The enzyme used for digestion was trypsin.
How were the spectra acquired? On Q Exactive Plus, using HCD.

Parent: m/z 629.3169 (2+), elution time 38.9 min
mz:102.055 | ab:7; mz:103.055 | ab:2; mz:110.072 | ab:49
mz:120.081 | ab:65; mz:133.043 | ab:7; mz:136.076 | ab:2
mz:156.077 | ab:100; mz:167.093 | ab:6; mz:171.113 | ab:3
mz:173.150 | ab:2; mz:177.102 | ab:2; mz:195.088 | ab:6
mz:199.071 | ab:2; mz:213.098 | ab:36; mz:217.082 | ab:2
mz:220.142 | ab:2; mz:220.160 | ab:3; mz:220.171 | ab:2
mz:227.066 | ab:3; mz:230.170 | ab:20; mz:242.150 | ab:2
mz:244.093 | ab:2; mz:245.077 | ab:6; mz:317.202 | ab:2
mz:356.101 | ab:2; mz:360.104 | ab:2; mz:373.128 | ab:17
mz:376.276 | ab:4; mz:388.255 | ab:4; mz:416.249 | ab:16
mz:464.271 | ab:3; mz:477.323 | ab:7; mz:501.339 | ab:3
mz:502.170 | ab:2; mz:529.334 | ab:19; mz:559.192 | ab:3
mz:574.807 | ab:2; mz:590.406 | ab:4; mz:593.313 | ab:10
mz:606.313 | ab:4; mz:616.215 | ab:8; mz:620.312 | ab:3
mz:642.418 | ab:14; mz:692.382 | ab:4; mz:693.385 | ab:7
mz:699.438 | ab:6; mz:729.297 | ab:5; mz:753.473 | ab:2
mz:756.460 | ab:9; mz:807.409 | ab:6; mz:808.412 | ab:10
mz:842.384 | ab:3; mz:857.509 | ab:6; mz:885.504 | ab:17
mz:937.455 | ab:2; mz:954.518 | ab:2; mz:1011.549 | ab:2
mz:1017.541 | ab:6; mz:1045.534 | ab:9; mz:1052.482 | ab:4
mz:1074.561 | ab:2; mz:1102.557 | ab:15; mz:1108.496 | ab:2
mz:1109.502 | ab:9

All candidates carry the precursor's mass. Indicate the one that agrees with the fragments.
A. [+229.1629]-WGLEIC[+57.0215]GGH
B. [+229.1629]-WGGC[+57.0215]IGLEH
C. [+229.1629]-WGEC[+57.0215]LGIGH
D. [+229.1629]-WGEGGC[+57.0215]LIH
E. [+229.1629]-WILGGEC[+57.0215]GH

Best fit: E
Matched b and y ions per candidate: 6 for A, 4 for B, 6 for C, 4 for D and 16 for E.

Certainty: near certain, 99%
What each peak is:
156.08 y_1+
213.10 y_2+
373.13 y_3+
502.17 y_4+
559.19 y_5+
616.22 y_6+
729.30 y_7+
842.38 y_8+
416.25 b_1+
529.33 b_2+
642.42 b_3+
699.44 b_4+
756.46 b_5+
885.50 b_6+
1045.53 b_7+
1102.56 b_8+
195.09 y_2-H2O+
388.26 a_1+
501.34 a_2+
857.51 a_6+
1017.54 a_7+
1074.56 a_8+
620.31 parent-H2O++
171.11 internal-LG
244.09 internal-GGE
102.06 imm(E)
110.07 imm(H)
133.04 imm(C(cam))
230.17 whole tag